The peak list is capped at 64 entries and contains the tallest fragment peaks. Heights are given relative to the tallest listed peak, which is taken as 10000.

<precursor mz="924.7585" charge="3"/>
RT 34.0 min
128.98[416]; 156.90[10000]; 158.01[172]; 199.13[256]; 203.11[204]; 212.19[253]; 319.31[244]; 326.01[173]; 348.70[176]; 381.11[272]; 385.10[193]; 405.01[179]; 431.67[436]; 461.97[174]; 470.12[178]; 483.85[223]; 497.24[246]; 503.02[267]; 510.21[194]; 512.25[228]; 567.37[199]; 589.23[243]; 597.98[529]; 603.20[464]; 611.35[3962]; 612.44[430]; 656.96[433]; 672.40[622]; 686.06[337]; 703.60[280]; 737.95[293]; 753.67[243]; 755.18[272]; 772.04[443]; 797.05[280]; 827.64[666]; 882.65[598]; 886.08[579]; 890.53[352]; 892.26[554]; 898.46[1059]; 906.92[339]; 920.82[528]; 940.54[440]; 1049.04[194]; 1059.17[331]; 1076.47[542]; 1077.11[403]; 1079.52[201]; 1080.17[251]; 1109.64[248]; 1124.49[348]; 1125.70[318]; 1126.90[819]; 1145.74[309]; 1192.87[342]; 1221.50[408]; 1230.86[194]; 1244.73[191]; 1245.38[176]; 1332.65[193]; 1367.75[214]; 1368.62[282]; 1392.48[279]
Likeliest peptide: DSSCQTSNSVEKTPSPPEPEPAGTAQK 90%
Mods: none | Formula: C113H182N32O47S | Calculated monoisotopic mass: 2771.2556 Da | Bond coverage: 8 of 26 | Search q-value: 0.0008 | Source protein: Breast carcinoma-amplified sequence 1 homolog (Bcas1, Q80YN3) | Protein positions: 511-537
Explained peaks: 203.11 (b2) | 611.35 (y12++) | 672.40 (y7) | 703.60 (y14++) | 882.65 (y17++) | 892.26 (b9-H2O) | 898.46 (y9) | 1124.49 (y11) | 1126.90 (y22++) | 1221.50 (y12)

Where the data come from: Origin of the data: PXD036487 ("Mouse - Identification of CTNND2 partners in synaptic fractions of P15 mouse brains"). Sample source (organism): Mus musculus. Conditions of this sample: strain: Swiss; material: brain synaptic membrane fraction; time: postnatal day 15. Protease for the digest: trypsin. Fragmentation by HCD; spectra measured on Orbitrap Fusion. Fragment masses are of low resolution, good to about 0.5 m/z.